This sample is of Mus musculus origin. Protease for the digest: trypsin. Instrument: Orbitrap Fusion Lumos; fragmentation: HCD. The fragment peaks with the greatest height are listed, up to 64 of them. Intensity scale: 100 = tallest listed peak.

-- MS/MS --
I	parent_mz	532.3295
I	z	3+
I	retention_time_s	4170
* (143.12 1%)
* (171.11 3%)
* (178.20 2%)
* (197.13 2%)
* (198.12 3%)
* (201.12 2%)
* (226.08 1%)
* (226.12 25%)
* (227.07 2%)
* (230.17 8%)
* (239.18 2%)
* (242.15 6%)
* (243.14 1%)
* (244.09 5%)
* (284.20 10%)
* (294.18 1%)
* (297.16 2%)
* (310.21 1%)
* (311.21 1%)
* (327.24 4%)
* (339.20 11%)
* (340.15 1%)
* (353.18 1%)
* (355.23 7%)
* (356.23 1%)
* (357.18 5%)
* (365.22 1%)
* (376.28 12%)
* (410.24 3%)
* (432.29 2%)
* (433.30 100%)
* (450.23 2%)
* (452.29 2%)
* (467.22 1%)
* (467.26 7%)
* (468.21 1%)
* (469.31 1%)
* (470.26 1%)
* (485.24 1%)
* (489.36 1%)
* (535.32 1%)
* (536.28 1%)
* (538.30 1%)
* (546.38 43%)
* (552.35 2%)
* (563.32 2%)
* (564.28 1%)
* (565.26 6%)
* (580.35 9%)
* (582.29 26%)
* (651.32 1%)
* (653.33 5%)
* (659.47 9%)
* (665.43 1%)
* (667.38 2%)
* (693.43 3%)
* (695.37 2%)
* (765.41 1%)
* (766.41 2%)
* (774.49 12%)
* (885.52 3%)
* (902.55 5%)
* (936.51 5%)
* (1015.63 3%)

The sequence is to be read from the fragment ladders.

Precursor record: m/z 532.3295 | charge 3+ | neutral mass 1593.967 Da.

Starting from water plus a proton (19.018), the y series reads from the C-terminus:
y1 376.28: +357.26 = K(+229.16)
y2 433.30: +57.02 = G
y3 546.38: +113.08 = L/I
y4 659.47: +113.09 = L/I
y5 774.49: +115.02 = D
y6 902.55: +128.06 = Q
y7 1015.63: +113.08 = L/I
Last y -> MH+ (whole peptide): 579.34 = an unread stretch

For the b series, read from the N-terminus and start from a proton (1.007):
b2 171.11: +170.10 = tentatively A + V, or G + L/I, order unknown
b3 284.20: +113.09 = L/I
b4 355.23: +71.03 = A
b5 452.29: +97.06 = P
b6 580.35: +128.06 = Q
b7 693.43: +113.08 = L/I
b9 936.51: +243.08 = tentatively D + Q, or E + N, order unknown

These singly charged ions give only part of the sequence: {170.10}LAPQLQDLLGK[+229.1629]. Each L may be isoleucine.

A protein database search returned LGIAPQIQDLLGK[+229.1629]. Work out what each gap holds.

- LG: calculated 170.106, observed 170.10
Whole peptide: calculated 1593.966 Da, measured 1593.967.

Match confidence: 99%
Peak labels: a2+ at 143.12, b2+ at 171.11, internal PQ-CO at 198.12, internal PQ at 226.12, cleaved tag at 230.17, internal QI at 242.15, internal QD at 244.09, b3+ at 284.20, internal APQ at 297.16, a4+ at 327.24, internal PQI at 339.20, b4+ at 355.23, internal IQD at 357.18, y1+ at 376.28, internal IAPQ at 410.24, y2+ at 433.30, b5+ at 452.29, internal PQIQ at 467.26, internal IQDL at 470.26, internal QIQD at 485.24, y3+ at 546.38, a6+ at 552.35, b6-NH3+ at 563.32, b6+ at 580.35, internal PQIQD at 582.29, y4+ at 659.47, a7+ at 665.43, b7+ at 693.43, internal PQIQDL at 695.37, y5+ at 774.49, y6-NH3+ at 885.52, y6+ at 902.55, b9+ at 936.51, y7+ at 1015.63